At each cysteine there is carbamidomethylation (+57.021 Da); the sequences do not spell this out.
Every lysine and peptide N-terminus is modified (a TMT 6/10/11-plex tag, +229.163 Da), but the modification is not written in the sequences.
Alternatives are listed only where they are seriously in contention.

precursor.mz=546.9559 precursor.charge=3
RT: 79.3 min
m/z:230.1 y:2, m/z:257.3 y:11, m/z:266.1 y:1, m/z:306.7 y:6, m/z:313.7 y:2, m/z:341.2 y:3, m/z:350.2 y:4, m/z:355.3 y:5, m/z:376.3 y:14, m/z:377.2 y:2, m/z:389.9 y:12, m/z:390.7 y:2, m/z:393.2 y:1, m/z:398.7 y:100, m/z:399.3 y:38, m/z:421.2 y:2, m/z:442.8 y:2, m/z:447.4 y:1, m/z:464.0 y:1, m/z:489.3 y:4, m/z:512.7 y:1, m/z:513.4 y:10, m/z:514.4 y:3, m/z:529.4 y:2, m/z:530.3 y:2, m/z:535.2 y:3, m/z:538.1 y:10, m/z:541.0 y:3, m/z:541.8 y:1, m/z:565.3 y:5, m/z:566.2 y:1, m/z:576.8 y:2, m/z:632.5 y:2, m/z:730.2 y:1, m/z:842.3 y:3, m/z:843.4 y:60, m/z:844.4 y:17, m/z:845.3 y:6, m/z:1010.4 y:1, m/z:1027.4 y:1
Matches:
  YGDYDPSVHK [almost certain, 99%]
Formula: C69[13C]8H113N15[15N]2O22
Mass error: +0.2 ppm
Explained intensity: 73%
Bonds covered: 6 of 9
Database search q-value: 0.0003
Observed mass: 1637.846 Da
Matched peaks:
m/z:230.1 y:2 annotation:unknown, m/z:257.3 y:11 annotation:y2²⁺, m/z:266.1 y:1 annotation:unknown, m/z:306.7 y:6 annotation:y3²⁺, m/z:313.7 y:2 annotation:unknown, m/z:341.2 y:3 annotation:unknown, m/z:350.2 y:4 annotation:y4²⁺, m/z:355.3 y:5 annotation:unknown, m/z:376.3 y:14 annotation:y1, m/z:377.2 y:2 annotation:y1 iso1, m/z:389.9 y:12 annotation:y5-H2O²⁺, m/z:390.7 y:2 annotation:unknown, m/z:393.2 y:1 annotation:unknown, m/z:398.7 y:100 annotation:y5²⁺, m/z:399.3 y:38 annotation:unknown, m/z:421.2 y:2 annotation:unknown, m/z:442.8 y:2 annotation:unknown, m/z:447.4 y:1 annotation:unknown, m/z:464.0 y:1 annotation:unknown, m/z:489.3 y:4 annotation:unknown, m/z:512.7 y:1 annotation:unknown, m/z:513.4 y:10 annotation:y2, m/z:514.4 y:3 annotation:unknown, m/z:529.4 y:2 annotation:unknown, m/z:530.3 y:2 annotation:unknown, m/z:535.2 y:3 annotation:unknown, m/z:538.1 y:10 annotation:y7²⁺, m/z:541.0 y:3 annotation:p-H2O³⁺, m/z:541.8 y:1 annotation:unknown, m/z:565.3 y:5 annotation:b3, m/z:566.2 y:1 annotation:b3 iso1, m/z:576.8 y:2 annotation:unknown, m/z:632.5 y:2 annotation:unknown, m/z:730.2 y:1 annotation:unknown, m/z:842.3 y:3 annotation:unknown, m/z:843.4 y:60 annotation:b5, m/z:844.4 y:17 annotation:b5 iso1, m/z:845.3 y:6 annotation:unknown, m/z:1010.4 y:1 annotation:unknown, m/z:1027.4 y:1 annotation:unknown

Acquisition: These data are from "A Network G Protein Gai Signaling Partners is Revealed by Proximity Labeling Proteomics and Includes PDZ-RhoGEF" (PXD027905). This sample is of Homo sapiens origin. The protease used was trypsin. The mass spectrometer used was Orbitrap Fusion, with CID as the fragmentation method. Fragment masses are of low resolution, good to about 0.5 m/z.